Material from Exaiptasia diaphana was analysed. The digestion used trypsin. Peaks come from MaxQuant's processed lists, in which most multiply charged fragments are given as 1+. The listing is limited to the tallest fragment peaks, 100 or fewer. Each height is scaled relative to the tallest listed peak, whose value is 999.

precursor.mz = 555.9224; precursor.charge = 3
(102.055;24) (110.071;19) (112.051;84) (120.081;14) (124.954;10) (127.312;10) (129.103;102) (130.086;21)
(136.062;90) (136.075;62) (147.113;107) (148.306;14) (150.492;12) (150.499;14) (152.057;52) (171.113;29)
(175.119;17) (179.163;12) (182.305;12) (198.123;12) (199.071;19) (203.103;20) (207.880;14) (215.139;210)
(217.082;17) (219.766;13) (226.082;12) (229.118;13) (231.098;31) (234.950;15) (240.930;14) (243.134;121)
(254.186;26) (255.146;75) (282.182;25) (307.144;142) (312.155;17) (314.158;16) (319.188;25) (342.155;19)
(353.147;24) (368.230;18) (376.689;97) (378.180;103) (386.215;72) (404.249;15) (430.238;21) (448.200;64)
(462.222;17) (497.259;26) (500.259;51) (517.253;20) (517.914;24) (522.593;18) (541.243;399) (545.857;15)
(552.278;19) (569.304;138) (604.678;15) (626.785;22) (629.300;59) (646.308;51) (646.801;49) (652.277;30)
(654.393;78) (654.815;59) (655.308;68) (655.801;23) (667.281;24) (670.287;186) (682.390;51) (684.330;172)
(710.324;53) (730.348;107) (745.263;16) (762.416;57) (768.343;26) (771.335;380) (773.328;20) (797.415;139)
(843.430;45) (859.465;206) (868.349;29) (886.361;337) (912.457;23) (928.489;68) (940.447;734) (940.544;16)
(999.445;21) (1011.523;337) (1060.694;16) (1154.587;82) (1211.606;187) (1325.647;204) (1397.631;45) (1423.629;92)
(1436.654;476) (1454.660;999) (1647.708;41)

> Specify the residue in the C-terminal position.
K = lysine.

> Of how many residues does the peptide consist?
Length: 14 residues.

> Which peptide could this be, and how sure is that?
IENGPES(ph)PPFNEKK [99%]

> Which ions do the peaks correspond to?
147.113: y1; 404.249: y3; 762.416: y6; 859.465: y7; 430.238: y7++; 626.785: y10++; 1423.629: y12; 243.134: b2; 129.103: y1-H2O; 130.086: y1-NH3; 928.489: y8-H3PO4; 1154.587: y10-H3PO4; 1211.606: y11-H3PO4; 1325.647: y12-H3PO4; 215.139: a2; 102.055: immonium E; 120.081: immonium F

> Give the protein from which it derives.
Groucho/TLE N-terminal Q-rich domain-containing protein (A0A913Y7V6), residues 264 to 277.

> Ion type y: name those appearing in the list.
y1, y3, y6, y7, y10 and y12.